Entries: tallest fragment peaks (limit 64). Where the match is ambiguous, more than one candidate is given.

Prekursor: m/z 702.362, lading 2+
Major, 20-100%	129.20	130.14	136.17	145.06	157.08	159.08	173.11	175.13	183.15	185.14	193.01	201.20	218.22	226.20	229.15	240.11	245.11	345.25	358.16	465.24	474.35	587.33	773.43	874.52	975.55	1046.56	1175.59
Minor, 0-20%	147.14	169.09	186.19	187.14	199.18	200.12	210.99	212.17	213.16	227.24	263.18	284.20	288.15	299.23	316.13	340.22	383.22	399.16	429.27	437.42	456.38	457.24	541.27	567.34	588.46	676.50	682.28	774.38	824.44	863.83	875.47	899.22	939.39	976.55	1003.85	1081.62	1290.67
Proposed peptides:
1) LDEATTWLEGLR [0.99]
Modified residues: none
Elemental formula: C62H98N16O21
Monoisotopic mass: 1402.7092 Da
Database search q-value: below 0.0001
Protein match: Prephenate dehydratase (pheA, A0R643)
Position in protein: 293-304
Precursor neutral mass: 1402.709 Da
Stretches of unproven order: none
Matched peaks:
157.08  y1-H2O+
159.08  W immonium
175.13  y1+
201.20  a2+
229.15  b2+
288.15  y2+
340.22  b3-H2O+
345.25  y3+
358.16  b3+
429.27  b4+
457.24  y4-NH3+
474.35  y4+
587.33  y5+
773.43  y6+
774.38  y6+ 13C
874.52  y7+
875.47  y7+ 13C
975.55  y8+
976.55  y8+ 13C
1046.56  y9+
1175.59  y10+
1290.67  y11+

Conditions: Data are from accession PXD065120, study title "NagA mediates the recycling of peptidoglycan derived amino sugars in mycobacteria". organism=Mycolicibacterium smegmatis. Conditions of this sample: material: whole cells; medium: Middlebrook 7H9; time: mid-exponential phase (OD600 0.8); genotype: wild type. Proteins were subjected to digestion with trypsin. MS instrument: Orbitrap Fusion. Fragment tolerance: 0.5 m/z.